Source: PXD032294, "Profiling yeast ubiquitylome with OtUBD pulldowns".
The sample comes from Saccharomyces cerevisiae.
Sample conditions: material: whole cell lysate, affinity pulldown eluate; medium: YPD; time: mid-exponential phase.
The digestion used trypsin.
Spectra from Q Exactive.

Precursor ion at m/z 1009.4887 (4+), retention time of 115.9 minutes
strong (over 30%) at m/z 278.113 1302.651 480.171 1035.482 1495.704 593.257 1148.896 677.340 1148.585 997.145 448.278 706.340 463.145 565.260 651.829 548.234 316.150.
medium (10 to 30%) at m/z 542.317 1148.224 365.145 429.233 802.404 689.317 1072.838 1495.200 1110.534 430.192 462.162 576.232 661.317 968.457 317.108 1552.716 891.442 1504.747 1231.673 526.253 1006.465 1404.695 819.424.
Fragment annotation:
278.113 → b2
316.150 → int(SDI)
317.108 → int(NSD)
365.145 → b3
429.233 → int(SDIL)
430.192 → int(NSDI)
448.278 → y4
462.162 → b4-18
463.145 → b4-17
480.171 → b4
565.260 → a5
576.232 → b5-17
593.257 → b5
651.829 → y12(2+)
677.340 → y6
689.317 → b6-17
706.340 → b6
802.404 → b7-17
819.424 → b7
891.442 → y8
968.457 → y19(2+)
997.145 → y28(3+)
1006.465 → y9
1072.838 → y30(3+)
1110.534 → y31(3+)
1148.224 → y32(3+)
1302.651 → y12
1495.200 → y28(2+)
1495.704 → y28(2+) iso1
1504.747 → y14
Proposed peptide: YNSDILLINPNLNKNDEEGSESATTPAKDVDNDTLSK
Chance of being right: 90%
Runners-up: n/a
Calculated monoisotopic mass: 4033.9240 Da
Backbone bonds with an ion: 14 of 36
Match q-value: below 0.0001
Source protein: Initiation-specific alpha-1,6-mannosyltransferase (OCH1, P31755)
Precursor neutral mass: 4033.926 Da